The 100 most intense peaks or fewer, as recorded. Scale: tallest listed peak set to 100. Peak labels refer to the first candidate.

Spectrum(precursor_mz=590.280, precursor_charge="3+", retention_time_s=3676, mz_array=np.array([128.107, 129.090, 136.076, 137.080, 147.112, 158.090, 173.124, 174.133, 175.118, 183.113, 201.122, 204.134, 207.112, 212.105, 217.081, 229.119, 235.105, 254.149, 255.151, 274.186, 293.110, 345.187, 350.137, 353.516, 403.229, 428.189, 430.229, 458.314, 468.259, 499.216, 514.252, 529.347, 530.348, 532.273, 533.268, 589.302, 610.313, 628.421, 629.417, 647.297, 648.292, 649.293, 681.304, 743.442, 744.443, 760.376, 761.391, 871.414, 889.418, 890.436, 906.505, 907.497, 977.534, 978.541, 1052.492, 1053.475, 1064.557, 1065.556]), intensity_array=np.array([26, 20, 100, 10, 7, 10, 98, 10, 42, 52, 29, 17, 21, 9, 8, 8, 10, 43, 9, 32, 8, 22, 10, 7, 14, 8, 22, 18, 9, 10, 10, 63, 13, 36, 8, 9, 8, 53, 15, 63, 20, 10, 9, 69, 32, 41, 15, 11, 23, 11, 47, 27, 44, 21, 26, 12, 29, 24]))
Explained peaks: y1 +R at 175.118, y2 +V at 274.186, y3 +E at 403.229, y4 +E at 532.273, y5 +D at 647.297, y6 +I at 760.376, y7 +E at 889.418, y8 +Y at 1052.492, b2 +SI at 201.122, y1-NH3 at 158.090, y4-H2O at 514.252, y7-H2O at 871.414, b2-H2O at 183.113, immonium Y at 136.076, immonium Y isotope at 137.080
Rank 1: SISEQTAYEIDEEVR
Confidence in the match: 99%
Could also be: none
Chemical formula: C74H117N19O31
Calculated monoisotopic mass: 1767.8163 Da
Intensity explained: 35%
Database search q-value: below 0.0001
Protein match: ATP-dependent zinc metalloprotease FtsH (ftsH, O69076)
Residues: 566-580
Measured neutral mass: 1767.818 Da
Likely interfering peptide: LSAYDVAIVAR (2+), giving y5 at 529.347, y7 at 743.442, y8 at 906.505, y9 at 977.534

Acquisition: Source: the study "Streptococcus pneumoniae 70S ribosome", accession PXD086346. Sample from Streptococcus pneumoniae TIGR4. The study checks for ribosomal protein bL27 and its N-terminal processing in purified 70S ribosomes of Streptococcus pneumoniae. Ribosomes from wild-type TIGR4 are compared with those from a TIGR4 mutant lacking the Prp protease, one run each. Sample details: strain: TIGR4; material: purified 70S ribosome; genotype: wild type; extract: in-gel trypsin digest, three gel slices. Cleaved with trypsin. Instrument for these spectra: Q Exactive HF.